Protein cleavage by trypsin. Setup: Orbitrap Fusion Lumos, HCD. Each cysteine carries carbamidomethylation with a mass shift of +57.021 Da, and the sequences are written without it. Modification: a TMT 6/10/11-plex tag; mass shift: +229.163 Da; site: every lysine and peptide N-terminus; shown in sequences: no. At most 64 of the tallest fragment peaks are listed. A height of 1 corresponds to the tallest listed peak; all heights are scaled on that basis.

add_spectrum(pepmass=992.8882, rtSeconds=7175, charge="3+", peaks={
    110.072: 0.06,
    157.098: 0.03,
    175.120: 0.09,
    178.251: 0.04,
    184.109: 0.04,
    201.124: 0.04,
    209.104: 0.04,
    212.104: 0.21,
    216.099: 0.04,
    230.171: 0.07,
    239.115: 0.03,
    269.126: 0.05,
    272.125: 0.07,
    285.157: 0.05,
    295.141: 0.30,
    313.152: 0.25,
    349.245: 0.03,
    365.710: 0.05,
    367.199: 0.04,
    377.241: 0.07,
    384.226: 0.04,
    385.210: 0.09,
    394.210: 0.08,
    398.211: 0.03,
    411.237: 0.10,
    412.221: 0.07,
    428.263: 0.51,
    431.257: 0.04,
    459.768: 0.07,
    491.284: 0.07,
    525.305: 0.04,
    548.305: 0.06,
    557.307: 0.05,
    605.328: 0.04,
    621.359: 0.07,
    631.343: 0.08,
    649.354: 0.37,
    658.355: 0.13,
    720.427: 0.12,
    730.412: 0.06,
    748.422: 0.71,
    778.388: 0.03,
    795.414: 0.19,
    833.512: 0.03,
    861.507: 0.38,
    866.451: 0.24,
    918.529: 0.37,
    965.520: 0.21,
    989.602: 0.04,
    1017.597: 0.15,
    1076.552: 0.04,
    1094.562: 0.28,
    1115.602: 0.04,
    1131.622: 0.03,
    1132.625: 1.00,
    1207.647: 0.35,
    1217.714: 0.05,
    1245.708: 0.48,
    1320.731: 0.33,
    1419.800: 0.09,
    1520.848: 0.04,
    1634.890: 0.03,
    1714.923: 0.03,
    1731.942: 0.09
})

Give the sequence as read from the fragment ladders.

Precursor m/z 992.8882, charge 3+, neutral mass 2975.643 Da.

y series, reading in from the C-terminus, initial value water plus a proton (19.018):
y1 175.120: +156.102 = R
y? 428.263: +253.143 = a gap that fits P + R (order open)
y? 557.307: +129.044 = E
y? 658.355: +101.048 = T
y? 795.414: +137.059 = H
y? 866.451: +71.037 = A
y? 965.520: +99.069 = V
y? 1094.562: +129.042 = E
y? 1207.647: +113.085 = L/I
y? 1320.731: +113.084 = L/I
y? 1419.800: +99.069 = V
y? 1520.848: +101.048 = T
y? 1634.890: +114.042 = N
y? 1731.942: +97.052 = P
Delta (MH+ - last y): 1244.71 = a gap, left open

In the b series, reading runs from the N-terminus and begins at a proton (1.007):
b1 377.241: +376.234 = F with the terminal +229.16
b2 491.284: +114.043 = N
b3 548.305: +57.021 = G
b4 649.354: +101.049 = T
b5 748.422: +99.068 = V
b6 861.507: +113.085 = L/I
b7 918.529: +57.022 = G
b8 1017.597: +99.068 = V
b9 1132.625: +115.028 = D
b10 1245.708: +113.083 = L/I

These singly charged ions give only part of the sequence: FNGTVLGVDLPNTVLLEVAHTE<253.143>R. Any L could be I.

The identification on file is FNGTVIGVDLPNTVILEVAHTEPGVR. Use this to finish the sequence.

PGV accounts for the 253.143 gap (calc. 253.143).
Total: 2975.628 Da calculated, 2975.643 Da from the precursor.

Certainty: confident
Peak annotations:
| m/z | ion |
|---|---|
| 110.072 | imm H |
| 157.098 | int GV |
| 175.120 | y1 |
| 184.109 | int PN-CO |
| 201.124 | int TV |
| 209.104 | int AH |
| 212.104 | int PN |
| 216.099 | int NT |
| 230.171 | intact tag |
| 239.115 | int HT |
| 272.125 | int GVD |
| 295.141 | int PNT-H2O |
| 313.152 | int PNT |
| 349.245 | a1 |
| 377.241 | b1 |
| 385.210 | int IGVD |
| 398.211 | y7++ |
| 411.237 | y4-NH3 |
| 412.221 | int PNTV |
| 428.263 | y4 |
| 491.284 | b2 |
| 525.305 | int PNTVI |
| 548.305 | b3 |
| 557.307 | y5 |
| 621.359 | a4 |
| 631.343 | b4-H2O |
| 649.354 | b4 |
| 658.355 | y6 |
| 720.427 | a5 |
| 730.412 | b5-H2O |
| 748.422 | b5 |
| 778.388 | y7-NH3 |
| 795.414 | y7 |
| 833.512 | a6 |
| 861.507 | b6 |
| 866.451 | y8 |
| 918.529 | b7 |
| 965.520 | y9 |
| 989.602 | a8 |
| 1017.597 | b8 |
| 1076.552 | y10-H2O |
| 1094.562 | y10 |
| 1115.602 | b9-NH3 |
| 1132.625 | b9 |
| 1207.647 | y11 |
| 1217.714 | a10 |
| 1245.708 | b10 |
| 1320.731 | y12 |
| 1419.800 | y13 |
| 1520.848 | y14 |
| 1634.890 | y15 |
| 1714.923 | y16-NH3 |
| 1731.942 | y16 |